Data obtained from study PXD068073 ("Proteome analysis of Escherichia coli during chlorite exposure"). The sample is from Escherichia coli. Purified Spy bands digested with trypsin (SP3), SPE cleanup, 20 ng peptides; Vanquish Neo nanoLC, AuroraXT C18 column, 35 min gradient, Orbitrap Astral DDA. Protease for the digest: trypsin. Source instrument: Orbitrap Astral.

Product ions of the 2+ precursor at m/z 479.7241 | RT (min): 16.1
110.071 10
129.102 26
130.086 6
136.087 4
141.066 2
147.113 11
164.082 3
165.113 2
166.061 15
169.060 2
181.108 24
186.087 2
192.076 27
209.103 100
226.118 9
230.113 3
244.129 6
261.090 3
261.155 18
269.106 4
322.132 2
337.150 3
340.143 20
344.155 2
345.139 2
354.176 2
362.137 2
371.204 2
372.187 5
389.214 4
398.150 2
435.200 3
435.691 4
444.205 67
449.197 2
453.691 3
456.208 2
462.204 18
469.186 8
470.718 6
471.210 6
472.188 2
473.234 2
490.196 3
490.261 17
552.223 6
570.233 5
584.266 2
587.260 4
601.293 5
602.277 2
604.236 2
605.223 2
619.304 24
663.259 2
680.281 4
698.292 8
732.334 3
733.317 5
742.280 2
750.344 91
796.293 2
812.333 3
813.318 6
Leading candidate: AHMETQNK (0.99)
Calculated mass: 957.4338 Da | Precursor error: -0.2 ppm | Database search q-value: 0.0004 | Precursor neutral mass: 957.434 Da | Specificity: one end was not made by the enzyme | Residues the ladder does not order: none
Peak identities: 110.07 [immonium H], 129.10 [y1-H2O], 130.09 [y1-NH3], 147.11 [y1], 181.11 [a2], 209.10 [b2], 230.11 [TQ internal], 244.13 [y2-NH3], 261.09 [ME internal], 261.16 [y2], 269.11 [HM internal], 322.13 [b3-H2O], 340.14 [b3], 344.16 [TQN internal], 362.14 [MET internal], 371.20 [y3-H2O], 372.19 [y3-NH3], 389.21 [y3], 398.15 [HME internal], 435.20 [y7-H2O++], 435.69 [y7-NH3++], 444.21 [y7++], 469.19 [b4], 470.72 [prec-H2O++], 471.21 [prec-NH3++], 473.23 [y4-NH3], 490.20 [METQ internal], 490.26 [y4], 552.22 [b5-H2O], 570.23 [b5], 601.29 [y5-H2O], 602.28 [y5-NH3], 619.30 [y5], 680.28 [b6-H2O], 698.29 [b6], 732.33 [y6-H2O], 733.32 [y6-NH3], 750.34 [y6], 812.33 [b7]